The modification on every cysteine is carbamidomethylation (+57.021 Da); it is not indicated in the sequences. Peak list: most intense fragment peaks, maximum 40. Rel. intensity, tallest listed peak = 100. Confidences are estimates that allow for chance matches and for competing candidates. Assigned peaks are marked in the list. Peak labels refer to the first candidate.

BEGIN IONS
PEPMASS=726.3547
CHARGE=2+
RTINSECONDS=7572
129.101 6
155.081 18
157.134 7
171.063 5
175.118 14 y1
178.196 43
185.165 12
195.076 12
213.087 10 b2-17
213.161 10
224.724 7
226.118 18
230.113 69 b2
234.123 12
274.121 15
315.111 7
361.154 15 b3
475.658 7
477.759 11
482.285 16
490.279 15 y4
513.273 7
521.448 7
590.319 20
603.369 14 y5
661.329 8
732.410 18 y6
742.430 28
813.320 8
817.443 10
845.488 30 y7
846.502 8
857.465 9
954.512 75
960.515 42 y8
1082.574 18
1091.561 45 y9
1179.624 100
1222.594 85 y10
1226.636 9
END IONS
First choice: TQMMDLELAMLR (confidence 99%)
Modifications: none; Error: -2.3 ppm; Intensity explained: 41%; Backbone bonds with an ion: 8 of 11; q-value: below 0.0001; Source protein: Protein ITPRID2 (ITPRID2, P28290); Order not shown by the fragments: T1-Q2, A9-L11

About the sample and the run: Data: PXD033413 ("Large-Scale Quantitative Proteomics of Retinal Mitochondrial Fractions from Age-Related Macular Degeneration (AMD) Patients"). The sample was taken from Homo sapiens. Sample conditions: material: retinal pigment epithelium, organelle-enriched fraction; clinical group: early AMD (Minnesota Grading System stage 2). Proteins were digested with trypsin. Note that the instrument was Orbitrap Fusion Lumos.